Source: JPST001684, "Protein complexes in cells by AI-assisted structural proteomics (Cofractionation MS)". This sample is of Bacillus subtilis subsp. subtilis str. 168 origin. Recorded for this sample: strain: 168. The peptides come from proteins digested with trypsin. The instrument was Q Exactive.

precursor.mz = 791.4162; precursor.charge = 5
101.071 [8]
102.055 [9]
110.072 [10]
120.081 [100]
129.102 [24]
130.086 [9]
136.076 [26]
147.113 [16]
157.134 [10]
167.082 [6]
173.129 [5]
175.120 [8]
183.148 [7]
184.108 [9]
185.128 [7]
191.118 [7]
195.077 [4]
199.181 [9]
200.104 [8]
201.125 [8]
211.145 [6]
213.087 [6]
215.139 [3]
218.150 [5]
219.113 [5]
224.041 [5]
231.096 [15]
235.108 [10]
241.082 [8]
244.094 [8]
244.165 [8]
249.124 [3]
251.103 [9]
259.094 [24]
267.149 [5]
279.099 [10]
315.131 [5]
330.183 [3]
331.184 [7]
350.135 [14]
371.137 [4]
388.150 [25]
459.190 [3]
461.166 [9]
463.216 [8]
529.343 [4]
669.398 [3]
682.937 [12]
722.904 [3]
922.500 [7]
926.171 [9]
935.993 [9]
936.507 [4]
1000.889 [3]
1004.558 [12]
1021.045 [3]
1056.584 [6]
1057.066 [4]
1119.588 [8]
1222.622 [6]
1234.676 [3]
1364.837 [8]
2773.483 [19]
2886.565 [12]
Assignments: 101.071 [immonium Q] | 102.055 [a1+] | 110.072 [immonium H] | 120.081 [immonium F] | 129.102 [y1-H2O+] | 130.086 [y1-NH3+] | 136.076 [immonium Y] | 147.113 [y1+] | 157.134 [internal AL-CO] | 183.148 [internal PL-CO] | 185.128 [internal AL] | 191.118 [internal FA-CO] | 200.104 [internal AQ] | 201.125 [y2-NH3+] | 211.145 [internal PL] | 218.150 [y2+] | 219.113 [internal FA] | 231.096 [a2+] | 235.108 [internal YA] | 241.082 [b2-H2O+] | 244.094 [internal QD] | 251.103 [internal DY-CO] | 259.094 [b2+] | 279.099 [internal DY] | 315.131 [internal AQD] | 350.135 [internal DYA] | 388.150 [b3-H2O+] | 459.190 [b4-H2O+] | 463.216 [internal DYAL] | 682.937 [y13++] | 1364.837 [y13+] | 2773.483 [y25+] | 2886.565 [y26+]
Sequence: EEFAQDYALISLQAHTMYEGKYPLVSALSRPLIAK
Match confidence: toss-up, 60%
Other candidates: something unlisted - toss-up, 40%
Precursor neutral mass: 3952.045 Da